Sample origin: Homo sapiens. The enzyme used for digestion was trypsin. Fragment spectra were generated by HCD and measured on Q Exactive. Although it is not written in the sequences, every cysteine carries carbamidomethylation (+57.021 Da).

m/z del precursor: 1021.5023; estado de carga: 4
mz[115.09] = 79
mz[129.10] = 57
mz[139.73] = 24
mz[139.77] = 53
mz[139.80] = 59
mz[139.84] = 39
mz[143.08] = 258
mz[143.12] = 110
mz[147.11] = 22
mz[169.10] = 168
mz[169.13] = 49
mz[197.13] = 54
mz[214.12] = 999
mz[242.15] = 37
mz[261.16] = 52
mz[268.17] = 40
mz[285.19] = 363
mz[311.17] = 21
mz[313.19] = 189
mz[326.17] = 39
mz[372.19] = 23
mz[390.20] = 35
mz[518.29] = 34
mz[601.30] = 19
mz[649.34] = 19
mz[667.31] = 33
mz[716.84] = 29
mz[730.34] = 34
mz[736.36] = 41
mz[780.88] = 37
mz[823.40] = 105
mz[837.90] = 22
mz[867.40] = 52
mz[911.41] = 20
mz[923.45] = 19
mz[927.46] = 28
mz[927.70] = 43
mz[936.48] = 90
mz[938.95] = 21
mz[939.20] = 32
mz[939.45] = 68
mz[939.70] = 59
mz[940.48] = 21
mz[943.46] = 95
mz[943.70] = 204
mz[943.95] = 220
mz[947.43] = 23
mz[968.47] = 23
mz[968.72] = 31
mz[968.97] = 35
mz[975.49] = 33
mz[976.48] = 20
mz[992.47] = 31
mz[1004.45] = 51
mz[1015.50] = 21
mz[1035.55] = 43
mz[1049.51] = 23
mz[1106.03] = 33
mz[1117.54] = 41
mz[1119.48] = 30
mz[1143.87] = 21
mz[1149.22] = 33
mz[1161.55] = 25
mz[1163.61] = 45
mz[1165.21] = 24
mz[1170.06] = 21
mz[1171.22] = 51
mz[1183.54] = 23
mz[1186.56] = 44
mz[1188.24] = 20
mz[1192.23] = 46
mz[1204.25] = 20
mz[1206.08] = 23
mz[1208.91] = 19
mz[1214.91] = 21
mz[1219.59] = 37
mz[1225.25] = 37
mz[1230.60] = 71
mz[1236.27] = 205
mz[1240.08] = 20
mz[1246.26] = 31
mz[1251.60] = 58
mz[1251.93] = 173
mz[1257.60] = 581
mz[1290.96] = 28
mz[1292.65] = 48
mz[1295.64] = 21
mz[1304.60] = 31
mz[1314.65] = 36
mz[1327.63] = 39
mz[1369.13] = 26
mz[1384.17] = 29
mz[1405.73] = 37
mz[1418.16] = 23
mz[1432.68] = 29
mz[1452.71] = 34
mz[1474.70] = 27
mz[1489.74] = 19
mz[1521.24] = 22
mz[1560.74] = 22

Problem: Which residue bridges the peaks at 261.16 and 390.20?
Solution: The gap comes to 129.04. The residue that fits is glutamate (E), residue mass 129.04.

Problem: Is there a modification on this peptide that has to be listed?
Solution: Yes. Mods: oxidation on M19.

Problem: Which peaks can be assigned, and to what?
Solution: b3 at 214.12; y32³⁺ at 1257.60; a4 at 285.19; b2 at 143.08; b4 at 313.19; y7 at 823.40; y8 at 936.48; a2 at 115.09; y1-H2O at 129.10; int(VP) at 197.13; y2 at 261.16; int(VP-CO) at 169.13; y11 at 1292.65; y30³⁺ at 1192.23; y10 at 1163.61; y9 at 1035.55; y6 at 736.36; int(AVP) at 268.17; int(PVE) at 326.17; y23²⁺ at 1327.63; int(AAV) at 242.15; y21²⁺ at 1219.59; y31³⁺ at 1225.25; y12 at 1405.73; y3 at 390.20; int(PVEFQE) at 730.34; y25²⁺ at 1452.71; y4 at 518.29; y19²⁺ at 1106.03; y29³⁺ at 1149.22; y17²⁺ at 975.49; y24²⁺ at 1384.17; y3-H2O at 372.19; y1 at 147.11; y26²⁺ at 1521.24; y23-CH4SO²⁺ at 1295.64; y20²⁺ at 1170.06; y5 at 649.34; int(PVEFQ) at 601.30

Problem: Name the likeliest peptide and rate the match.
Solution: AAAVPVEFQEHHLSEVQNM(ox)ASEEKLEQVLSSMKENK
How sure: confident
Alternative assignments: none

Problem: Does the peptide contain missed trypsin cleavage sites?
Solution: 2, located after K24 and K33.

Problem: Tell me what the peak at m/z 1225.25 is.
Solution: The signal at m/z 1225.25 corresponds to y31³⁺, namely the last 31 residues (VEFQEHHLSEVQNMASEEKLEQVLSSMKENK), charge 3+.

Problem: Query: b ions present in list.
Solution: b2, b3 and b4.

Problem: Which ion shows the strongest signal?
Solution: Assignment for m/z 214.12: b3, i.e. the first 3 residues (AAA), charge 1+.